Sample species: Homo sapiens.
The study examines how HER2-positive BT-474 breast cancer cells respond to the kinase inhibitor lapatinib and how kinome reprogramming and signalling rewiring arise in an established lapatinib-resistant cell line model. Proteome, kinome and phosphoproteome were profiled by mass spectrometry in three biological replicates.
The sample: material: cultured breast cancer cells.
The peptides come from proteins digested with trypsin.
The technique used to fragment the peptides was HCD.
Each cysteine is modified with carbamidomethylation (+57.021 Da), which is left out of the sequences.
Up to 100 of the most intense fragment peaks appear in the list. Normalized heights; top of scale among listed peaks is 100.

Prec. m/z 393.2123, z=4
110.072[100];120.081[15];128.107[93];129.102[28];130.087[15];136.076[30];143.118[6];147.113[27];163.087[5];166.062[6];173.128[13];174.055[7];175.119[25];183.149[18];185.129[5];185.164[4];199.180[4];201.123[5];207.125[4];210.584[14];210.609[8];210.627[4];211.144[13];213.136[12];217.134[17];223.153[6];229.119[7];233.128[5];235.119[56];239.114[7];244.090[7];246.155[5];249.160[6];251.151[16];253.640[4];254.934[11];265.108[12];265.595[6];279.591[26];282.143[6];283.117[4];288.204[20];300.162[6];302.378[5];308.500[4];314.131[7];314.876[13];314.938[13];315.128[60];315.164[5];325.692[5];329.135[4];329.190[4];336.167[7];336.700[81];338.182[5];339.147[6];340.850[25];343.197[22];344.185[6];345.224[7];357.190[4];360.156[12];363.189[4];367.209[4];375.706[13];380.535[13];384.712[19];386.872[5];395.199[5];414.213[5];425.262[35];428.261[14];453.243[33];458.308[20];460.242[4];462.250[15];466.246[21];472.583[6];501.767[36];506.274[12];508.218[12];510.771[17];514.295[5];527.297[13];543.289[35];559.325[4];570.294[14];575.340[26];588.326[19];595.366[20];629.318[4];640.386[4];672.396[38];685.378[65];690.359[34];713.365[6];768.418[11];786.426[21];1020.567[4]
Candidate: [Acetyl]-LGSLHPHTPYHIR [secure]
Calculated monoisotopic mass: 1568.8212 Da | Precursor mass error: -0.7 ppm | Source protein: Tyrosine-protein kinase receptor UFO (AXL, P30530) | Observed mass: 1568.820 Da
Annotated peaks: 110.072 = imm. H | 128.107 = a1 | 136.076 = imm. Y | 175.119 = y1 | 185.129 = a2 | 213.136 = y3^2 | 282.143 = b3-18 | 288.204 = y2 | 308.500 = y7^3 | 336.167 = internal-PHT | 338.182 = internal-SLH | 340.850 = y8^3 | 343.197 = y5^2 | 384.712 = y6-18^2 | 414.213 = internal-YHI | 425.262 = y3 | 453.243 = y11^3 | 462.250 = y7^2 | 501.767 = y8-18^2 | 510.771 = y8^2 | 570.294 = y9-18^2 | 588.326 = y4 | 685.378 = y5 | 768.418 = y6-18 | 786.426 = y6